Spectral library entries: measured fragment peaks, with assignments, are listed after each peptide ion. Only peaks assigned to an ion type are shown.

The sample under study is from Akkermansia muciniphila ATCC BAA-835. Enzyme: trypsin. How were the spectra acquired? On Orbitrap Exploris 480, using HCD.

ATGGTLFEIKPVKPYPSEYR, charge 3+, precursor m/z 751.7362
[
1. 102.055	13.2 <Imm-E>
2. 120.081	25.4 <Imm-F>
3. 136.075	16.1 <Imm-Y>
4. 145.097	79.2 <a2>
5. 155.081	21.0 <b2-H2O>
6. 173.092	56.8 <b2>
7. 175.119	19.5 <y1>
8. 212.103	16.8 <b3-H2O>
9. 216.097	17.5 <int. TGG>
10. 325.223	16.2 <int. KPV>
11. 326.163	12.9 <y5++>
12. 338.182	32.7 <y2>
13. 370.172	18.8 <b5-H2O>
14. 388.183	14.1 <b5>
15. 390.203	22.3 <int. LFE>
16. 456.221	14.2 <y7++>
17. 618.325	16.8 <y10++>
18. 618.825	24.3 <y10++ isotope>
19. 630.326	14.1 <b7-H2O>
20. 651.309	79.5 <y5>
21. 682.370	26.2 <y11++>
22. 682.868	30.1 <y11++ isotope>
23. 738.911	12.6 <y12++>
24. 739.416	17.8 <y12++ isotope>
25. 746.064	30.7 <parent-NH3+++>
26. 803.428	20.0 <y13++>
27. 814.385	19.3 <y6>
28. 876.978	39.0 <y14++>
29. 911.428	100.0 <y7>
30. 933.510	14.4 <y15++>
31. 1032.551	25.3 <y18-NH3++>
32. 1039.529	13.3 <y8>
33. 1235.643	66.8 <y10>
34. 1236.645	92.9 <y10 isotope>
]
Certainty: 0.99

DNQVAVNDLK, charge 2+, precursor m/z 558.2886
[
1. 101.071	16.2 <Imm-Q>
2. 129.102	58.7 <y1-H2O>
3. 130.087	11.9 <y1-NH3>
4. 147.112	22.3 <y1>
5. 213.051	10.0 <b2-NH3>
6. 230.077	23.8 <b2>
7. 260.197	16.5 <y2>
8. 340.126	7.5 <b3-H2O>
9. 341.110	14.4 <b3-NH3>
10. 358.135	30.5 <b3>
11. 375.224	8.1 <y3>
12. 434.748	15.8 <y8-H2O++>
13. 457.201	7.7 <b4>
14. 489.267	27.7 <y4>
15. 588.330	22.1 <y5>
16. 659.372	100.0 <y6>
17. 758.440	51.0 <y7>
18. 869.468	9.6 <y8-NH3>
19. 886.491	10.0 <y8>
]
Certainty: 0.99